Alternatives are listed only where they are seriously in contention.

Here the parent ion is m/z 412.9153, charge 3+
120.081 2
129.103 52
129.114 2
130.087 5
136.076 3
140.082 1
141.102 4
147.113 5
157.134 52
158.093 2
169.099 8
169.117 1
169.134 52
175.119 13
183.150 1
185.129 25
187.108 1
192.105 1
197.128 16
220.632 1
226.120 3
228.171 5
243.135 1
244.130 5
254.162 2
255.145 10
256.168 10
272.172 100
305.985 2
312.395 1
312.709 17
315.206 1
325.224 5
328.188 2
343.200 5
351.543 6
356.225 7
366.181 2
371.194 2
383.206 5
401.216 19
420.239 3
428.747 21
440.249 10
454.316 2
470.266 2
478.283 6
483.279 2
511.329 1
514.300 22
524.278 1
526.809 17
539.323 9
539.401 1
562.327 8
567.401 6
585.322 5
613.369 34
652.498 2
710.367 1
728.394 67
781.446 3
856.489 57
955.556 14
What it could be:
  IAPVKDVIEPR | almost certain, 99%
Precursor error: +0.2 ppm | Matched intensity: 81% | Protein: Glycine/sarcosine/betaine reductase complex,protein B, alpha and beta subunits (CD630_17400, Q186U8) | Residues: 59-69 | Protein's organism: Clostridioides difficile | Neutral mass: 1235.724 Da
Peak assignments:
120.081 2 = ?
129.103 52 = ?
129.114 2 = Imm-R
130.087 5 = ?
136.076 3 = ?
140.082 1 = ?
141.102 4 = internal AP-CO
147.113 5 = ?
157.134 52 = a2
158.093 2 = y1-NH3
169.099 8 = internal AP
169.117 1 = ?
169.134 52 = internal PV-CO
175.119 13 = y1
183.150 1 = ?
185.129 25 = b2
187.108 1 = ?
192.105 1 = y3-H2O²⁺
197.128 16 = internal PV
220.632 1 = ?
226.120 3 = ?
228.171 5 = internal VK
243.135 1 = internal IE
244.130 5 = internal KD
254.162 2 = y2-H2O
255.145 10 = y2-NH3
256.168 10 = ?
272.172 100 = y2
305.985 2 = ?
312.395 1 = ?
312.709 17 = ?
315.206 1 = ?
325.224 5 = internal PVK
328.188 2 = internal DVI
343.200 5 = internal VKD
351.543 6 = y9³⁺
356.225 7 = ?
366.181 2 = ?
371.194 2 = ?
383.206 5 = y3-H2O
401.216 19 = y3
420.239 3 = y7-NH3²⁺
428.747 21 = y7²⁺
440.249 10 = internal PVKD
454.316 2 = ?
470.266 2 = ?
478.283 6 = y8²⁺
483.279 2 = ?
511.329 1 = ?
514.300 22 = y4
524.278 1 = ?
526.809 17 = y9²⁺
539.323 9 = internal PVKDV
539.401 1 = ?
562.327 8 = y10²⁺
567.401 6 = ?
585.322 5 = ?
613.369 34 = y5
652.498 2 = ?
710.367 1 = ?
728.394 67 = y6
781.446 3 = ?
856.489 57 = y7
955.556 14 = y8

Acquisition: The biological material was derived from Clostridioides difficile 630. Conditions of this sample: strain: 630; material: spores; extract: total spore proteins, urea 8 M. The digesting enzyme was trypsin. Tandem mass spectra were obtained on Q Exactive HF by means of HCD fragmentation.